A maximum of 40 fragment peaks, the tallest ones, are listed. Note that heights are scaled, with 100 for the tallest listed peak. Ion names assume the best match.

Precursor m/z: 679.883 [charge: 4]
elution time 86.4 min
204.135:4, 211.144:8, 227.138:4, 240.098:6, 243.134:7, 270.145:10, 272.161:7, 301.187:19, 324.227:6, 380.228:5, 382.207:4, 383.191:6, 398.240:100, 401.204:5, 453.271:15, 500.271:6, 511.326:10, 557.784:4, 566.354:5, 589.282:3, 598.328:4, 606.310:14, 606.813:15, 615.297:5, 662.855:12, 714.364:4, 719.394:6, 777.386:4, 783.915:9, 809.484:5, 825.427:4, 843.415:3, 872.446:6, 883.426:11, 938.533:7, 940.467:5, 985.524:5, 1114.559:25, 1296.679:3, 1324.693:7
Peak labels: 204.135 -> y2 +GK, 301.187 -> y3 +P, 398.240 -> y4 +P, 511.326 -> y5 +I, 809.484 -> y8 +QGI, 938.533 -> y9 +E, 272.161 -> b2 +[Carbamidomethyl]-LT, 401.204 -> b3 +E, 500.271 -> b4 +V, 872.446 -> b7 +KDE, 985.524 -> b8 +L, 1114.559 -> b9 +E, 557.784 -> b9++, 606.310 -> b10++ +P, 1324.693 -> b11 +L, 662.855 -> b11++, 719.394 -> b12++ +L, 783.915 -> b13++ +E, 380.228 -> y4-H2O, 383.191 -> b3-H2O, 211.144 -> int PL, 243.134 -> int EL, 324.227 -> int PLL, 453.271 -> int LEPL, 566.354 -> int PLLEL, 606.813 -> b10++ iso1
Peptide call: [Carbamidomethyl]-LTEVKDELEPLLELVEQGIIPPGK (prob. 50%)
Neutral mass: 2715.503 Da

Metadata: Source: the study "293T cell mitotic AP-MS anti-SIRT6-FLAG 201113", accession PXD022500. Source species: Homo sapiens. Sample conditions: strain: HEK293T; material: cells; treatment: paclitaxel (mitotic arrest); time: mitosis; medium: DMEM with 10% fetal bovine serum; extract: anti-FLAG immunoprecipitation, in-gel digest. Proteins were subjected to digestion with trypsin. The fragmentation method was HCD, and the measurements were made on Q Exactive HF.